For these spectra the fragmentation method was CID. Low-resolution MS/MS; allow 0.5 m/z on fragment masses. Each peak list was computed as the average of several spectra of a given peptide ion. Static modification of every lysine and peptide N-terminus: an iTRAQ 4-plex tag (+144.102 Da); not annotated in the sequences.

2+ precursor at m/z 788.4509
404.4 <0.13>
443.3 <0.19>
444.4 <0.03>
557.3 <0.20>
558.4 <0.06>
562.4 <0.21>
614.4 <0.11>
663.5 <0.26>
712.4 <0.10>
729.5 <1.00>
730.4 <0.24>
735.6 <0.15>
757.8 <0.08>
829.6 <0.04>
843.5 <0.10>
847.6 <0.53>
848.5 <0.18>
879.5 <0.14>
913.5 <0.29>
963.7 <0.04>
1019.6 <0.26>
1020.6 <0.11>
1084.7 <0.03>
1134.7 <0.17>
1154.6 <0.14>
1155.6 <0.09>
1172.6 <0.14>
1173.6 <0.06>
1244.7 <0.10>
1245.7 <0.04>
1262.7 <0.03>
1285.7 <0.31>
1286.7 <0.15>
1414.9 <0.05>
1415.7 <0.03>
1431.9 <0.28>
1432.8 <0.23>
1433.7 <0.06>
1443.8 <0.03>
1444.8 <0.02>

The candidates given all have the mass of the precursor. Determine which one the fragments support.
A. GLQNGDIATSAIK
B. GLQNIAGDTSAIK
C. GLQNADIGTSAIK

A; GLQNGDIATSAIK. For the b and y ions, the match counts are 12 for A, 9 for B and 9 for C.

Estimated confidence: 99%
Identified fragments: 729.5 b6; 847.6 y7; 1285.7 b12; 913.5 b8; 663.5 y5; 1019.6 y9; 730.4 b6 iso1; 562.4 y4; 557.3 b4; 443.3 b3; 848.5 y7 iso1; 1286.7 b12 iso1; 1154.6 b11-H2O; 1172.6 b11; 404.4 y2; 614.4 b5; 1020.6 y9 iso1; 712.4 b6-NH3; 1244.7 y11-NH3; 1173.6 b11 iso1; 829.6 y7-H2O; 1245.7 y11-NH3 iso1; 1084.7 b10-NH3; 444.4 b3 iso1